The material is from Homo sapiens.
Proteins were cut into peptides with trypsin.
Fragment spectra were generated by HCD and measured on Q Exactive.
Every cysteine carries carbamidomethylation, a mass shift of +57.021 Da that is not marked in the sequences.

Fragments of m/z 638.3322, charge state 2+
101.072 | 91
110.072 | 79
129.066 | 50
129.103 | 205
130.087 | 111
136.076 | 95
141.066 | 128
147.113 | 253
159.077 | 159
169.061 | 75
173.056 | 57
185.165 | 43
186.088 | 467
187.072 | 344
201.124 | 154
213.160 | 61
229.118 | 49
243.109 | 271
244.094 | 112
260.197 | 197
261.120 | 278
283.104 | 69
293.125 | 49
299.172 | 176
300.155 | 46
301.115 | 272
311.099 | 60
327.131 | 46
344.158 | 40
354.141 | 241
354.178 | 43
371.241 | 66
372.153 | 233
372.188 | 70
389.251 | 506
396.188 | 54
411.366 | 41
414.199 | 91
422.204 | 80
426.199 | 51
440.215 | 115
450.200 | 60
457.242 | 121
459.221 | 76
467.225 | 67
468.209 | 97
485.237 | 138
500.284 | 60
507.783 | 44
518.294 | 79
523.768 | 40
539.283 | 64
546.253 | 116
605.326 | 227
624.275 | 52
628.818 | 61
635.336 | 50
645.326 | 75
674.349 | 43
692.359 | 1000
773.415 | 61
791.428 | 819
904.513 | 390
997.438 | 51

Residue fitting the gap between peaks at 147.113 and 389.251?
A residue mass of 242.138, that of lysine (K) with a diglycine remnant of ubiquitin, matches the observed gap of 242.138.

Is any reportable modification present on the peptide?
Yes, namely a diglycine remnant of ubiquitin on K10.

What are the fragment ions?
147.113 (y1) | 389.251 (y2) | 518.294 (y3) | 605.326 (y4) | 692.359 (y5) | 791.428 (y6) | 904.513 (y7) | 187.072 (b2) | 244.094 (b3) | 372.153 (b4) | 485.237 (b5) | 129.103 (y1-H2O) | 130.087 (y1-NH3) | 371.241 (y2-H2O) | 500.284 (y3-H2O) | 674.349 (y5-H2O) | 773.415 (y6-H2O) | 507.783 (y8-H2O++) | 169.061 (b2-H2O) | 354.141 (b4-H2O) | 467.225 (b5-H2O) | 468.209 (b5-NH3) | 159.077 (a2) | 344.158 (a4) | 457.242 (a5) | 173.056 (int DG) | 185.165 (int LV-CO) | 186.088 (int GQ) | 213.160 (int LV) | 299.172 (int GQL) | 301.115 (int DGQ) | 354.178 (int EK[GG]-H2O) | 372.188 (int EK[GG]) | 414.199 (int DGQL) | 459.221 (int SEK[GG]) | 546.253 (int SSEK[GG]) | 101.072 (Q immonium)

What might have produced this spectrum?
* ADGQLVSSEK[GG]K (confidence 0.99)